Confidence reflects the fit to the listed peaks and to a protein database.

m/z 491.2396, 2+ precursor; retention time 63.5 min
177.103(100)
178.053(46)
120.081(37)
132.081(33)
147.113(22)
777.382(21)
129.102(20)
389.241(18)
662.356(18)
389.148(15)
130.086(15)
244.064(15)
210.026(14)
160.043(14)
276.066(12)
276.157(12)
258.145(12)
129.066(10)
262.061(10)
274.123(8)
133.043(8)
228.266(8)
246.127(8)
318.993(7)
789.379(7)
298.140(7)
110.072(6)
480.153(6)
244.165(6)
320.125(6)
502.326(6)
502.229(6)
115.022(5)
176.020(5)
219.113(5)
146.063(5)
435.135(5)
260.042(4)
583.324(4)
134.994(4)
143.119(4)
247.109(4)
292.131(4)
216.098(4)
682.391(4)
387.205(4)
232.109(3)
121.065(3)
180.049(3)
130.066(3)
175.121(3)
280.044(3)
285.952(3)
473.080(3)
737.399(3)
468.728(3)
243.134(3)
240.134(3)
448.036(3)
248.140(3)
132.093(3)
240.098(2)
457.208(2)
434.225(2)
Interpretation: [Carbamidomethyl]-FDC[Carbamidomethyl]ILEK
Assignment confidence: strong, 90%
Lower-ranked matches: none close
Modified residues: carbamidomethylation on the N-terminus and carbamidomethylation on C3 | Calculated mass: 980.4637 Da | Mass error: +0.9 ppm | Share of listed intensity explained: 55% | Bonds covered: 6 of 6 | Measured neutral mass: 980.465 Da
Identified fragments:
120.081	immonium F
129.102	y1-H2O+
130.086	y1-NH3+
133.043	immonium C(cam)
147.113	y1+
177.103	a1+
243.134	int LE
246.127	int C[Carbamidomethyl]I-CO
258.145	y2-H2O+
274.123	int C[Carbamidomethyl]I
276.066	int DC[Carbamidomethyl]
276.157	y2+
292.131	a2+
320.125	b2+
387.205	int C[Carbamidomethyl]IL
389.148	int DC[Carbamidomethyl]I
389.241	y3+
480.153	b3+
502.326	y4+
662.356	y5+
777.382	y6+

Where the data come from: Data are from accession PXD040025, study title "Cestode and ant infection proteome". The sample was prepared from Temnothorax nylanderi. The enzyme used for digestion was trypsin. The mass spectrometer used was Q Exactive HF, with HCD as the fragmentation method.